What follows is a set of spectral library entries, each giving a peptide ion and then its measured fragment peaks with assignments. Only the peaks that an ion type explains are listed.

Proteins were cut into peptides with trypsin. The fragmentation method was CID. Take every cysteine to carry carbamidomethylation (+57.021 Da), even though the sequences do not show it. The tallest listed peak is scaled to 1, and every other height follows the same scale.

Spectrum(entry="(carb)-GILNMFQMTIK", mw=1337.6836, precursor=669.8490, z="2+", m_z=np.array([86.096,147.114,186.124,214.119,228.133,242.187,260.196,299.207,327.202,361.243,441.244,492.276,563.290,572.287,619.832,620.340,767.414,898.448,978.460,995.463,1012.495,1013.495,1108.546,1125.585]), intensity=np.array([0.91,0.40,0.31,1.00,0.27,0.05,0.14,0.19,0.24,0.07,0.41,0.16,0.03,0.20,0.03,0.13,0.16,0.27,0.03,0.06,0.19,0.21,0.06,0.10]), ion=["imm L/I","y1","a2","b2","internal LN","y2-H2O","y2","a3","b3","y3","b4","y4","y9^2+","b5","y10^2+","y5","y6","y7","b8","y8-NH3","y8","y8 13C","y9-NH3","y9"])
Estimated probability: 0.90